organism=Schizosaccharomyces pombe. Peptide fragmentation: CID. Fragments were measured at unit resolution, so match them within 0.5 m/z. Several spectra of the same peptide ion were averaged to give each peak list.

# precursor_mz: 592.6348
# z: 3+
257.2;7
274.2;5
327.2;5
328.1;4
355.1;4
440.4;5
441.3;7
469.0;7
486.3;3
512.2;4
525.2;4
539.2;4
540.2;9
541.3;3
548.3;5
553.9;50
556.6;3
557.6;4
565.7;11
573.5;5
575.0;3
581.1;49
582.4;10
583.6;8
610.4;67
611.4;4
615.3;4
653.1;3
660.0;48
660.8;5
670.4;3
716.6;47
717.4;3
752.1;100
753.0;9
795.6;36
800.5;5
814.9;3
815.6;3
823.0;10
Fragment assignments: 752.1 y14(2+), 610.4 y11(2+), 553.9 y10(2+), 660.0 y12(2+), 716.6 y13(2+), 795.6 y15(2+), 540.2 b5-NH3, 441.3 y3, 327.2 b3-H2O, 274.2 b2, 541.3 b5-NH3+i, 670.4 b6
Candidate: WSALVLGLGAGM[Oxidation]YEHR - 99%
Mods: oxidation on M12; Monoisotopic mass: 1774.8825 Da; Protein: ATP synthase subunit e, mitochondrial (tim11, Q9URV6); Species: Schizosaccharomyces pombe; Stretches of unproven order: G7-Y13, E14-R16